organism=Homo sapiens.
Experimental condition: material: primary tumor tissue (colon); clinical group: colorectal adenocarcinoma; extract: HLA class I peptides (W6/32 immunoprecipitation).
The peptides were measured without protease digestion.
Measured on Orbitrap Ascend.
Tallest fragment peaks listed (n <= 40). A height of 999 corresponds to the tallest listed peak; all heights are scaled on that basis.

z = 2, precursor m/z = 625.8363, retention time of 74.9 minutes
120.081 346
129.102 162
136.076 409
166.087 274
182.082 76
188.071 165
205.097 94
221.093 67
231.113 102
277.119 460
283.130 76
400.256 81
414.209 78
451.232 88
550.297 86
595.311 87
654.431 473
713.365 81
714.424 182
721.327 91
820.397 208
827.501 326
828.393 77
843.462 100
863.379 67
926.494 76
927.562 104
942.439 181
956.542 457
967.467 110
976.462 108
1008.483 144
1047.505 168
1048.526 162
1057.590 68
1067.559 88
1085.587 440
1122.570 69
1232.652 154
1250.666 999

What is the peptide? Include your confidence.
KTKENILEEF
Estimated confidence: very high, 99%

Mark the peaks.
m/z 120.08: immonium F
m/z 166.09: y1
m/z 277.12: y2-H2O
m/z 827.50: b7
m/z 956.54: b8
m/z 1057.59: a9
m/z 1085.59: b9
m/z 1122.57: y9
m/z 1250.67: p
Probably co-isolated: GSYNDYVREF (2+), giving y3 451.23, y4 550.30, y5 713.37, y6 828.39, y7 942.44